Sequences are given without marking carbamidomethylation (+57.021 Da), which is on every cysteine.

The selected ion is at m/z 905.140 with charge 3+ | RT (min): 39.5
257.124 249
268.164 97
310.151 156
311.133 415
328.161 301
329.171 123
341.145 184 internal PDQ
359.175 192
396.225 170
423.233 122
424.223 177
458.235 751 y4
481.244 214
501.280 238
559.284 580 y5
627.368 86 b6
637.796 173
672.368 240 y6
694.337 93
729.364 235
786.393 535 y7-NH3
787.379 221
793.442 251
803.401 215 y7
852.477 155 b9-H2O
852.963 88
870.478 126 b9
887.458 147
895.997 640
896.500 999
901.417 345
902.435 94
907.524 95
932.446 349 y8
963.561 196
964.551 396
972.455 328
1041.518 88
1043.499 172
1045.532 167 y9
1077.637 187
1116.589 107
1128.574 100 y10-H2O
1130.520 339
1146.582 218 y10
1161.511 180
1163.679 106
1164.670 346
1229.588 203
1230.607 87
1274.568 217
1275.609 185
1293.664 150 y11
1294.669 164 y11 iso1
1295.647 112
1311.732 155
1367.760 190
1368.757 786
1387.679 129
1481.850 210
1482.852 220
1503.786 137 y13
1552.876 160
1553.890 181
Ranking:
1. VLVESVAATPDQPLFTLEMLTPGER (90%)
Elemental formula: C121H197N29O39S; Calculated monoisotopic mass: 2712.4044 Da; Bond coverage: 11 of 24; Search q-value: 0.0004; Protein match: Non-ribosomal peptide synthetase/polyketide synthase (MXAN_3779, Q1D5W2); Location: 5772-5796

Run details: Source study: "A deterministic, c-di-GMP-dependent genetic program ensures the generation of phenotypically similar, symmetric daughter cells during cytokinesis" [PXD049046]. The sample analysed here came from Myxococcus xanthus. The study asks how the diguanylate cyclase DmxA is recruited to the cell division site in Myxococcus xanthus and how its cytokinesis-timed c-di-GMP burst yields phenotypically similar daughter cells. Proximity labelling with miniTurbo-tagged baits (DmxA, FtsK) versus an sfGFP-miniTurbo control was used in cephalexin-treated cells to find divisome partners. Sample conditions: material: cells; treatment: biotin 100 µM and cephalexin 35 µg/ml; time: 4 h; medium: 1% CTT liquid medium; extract: streptavidin enrichment of biotinylated proteins, on-bead tryptic digest. Proteolysis was carried out with trypsin. Fragmentation: HCD; instrument: Orbitrap Exploris 480.